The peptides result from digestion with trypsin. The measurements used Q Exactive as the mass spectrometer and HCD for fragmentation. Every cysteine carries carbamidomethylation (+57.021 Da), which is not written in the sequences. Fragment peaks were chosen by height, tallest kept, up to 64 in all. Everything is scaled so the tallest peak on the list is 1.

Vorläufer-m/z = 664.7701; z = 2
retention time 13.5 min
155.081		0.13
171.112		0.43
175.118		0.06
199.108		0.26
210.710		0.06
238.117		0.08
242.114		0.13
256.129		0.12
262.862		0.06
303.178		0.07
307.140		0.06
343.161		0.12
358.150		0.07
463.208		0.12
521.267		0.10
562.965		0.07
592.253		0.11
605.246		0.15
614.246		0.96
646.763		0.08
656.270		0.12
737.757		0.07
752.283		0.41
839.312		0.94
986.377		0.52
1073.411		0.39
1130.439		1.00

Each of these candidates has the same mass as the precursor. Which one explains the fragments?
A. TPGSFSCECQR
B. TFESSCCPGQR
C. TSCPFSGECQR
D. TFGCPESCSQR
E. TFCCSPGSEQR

A; TPGSFSCECQR.

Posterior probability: 99%
Annotation: y9 1130.44, y10(2+) 614.25, y6 839.31, y7 986.38, a2 171.11, y5 752.28, y8 1073.41, b2 199.11, y10-H2O(2+) 605.25, PGS internal 242.11, PG internal 155.08, b3 256.13, y3 463.21, b4 343.16, y4 592.25, b3-H2O 238.12, y2 303.18, y1 175.12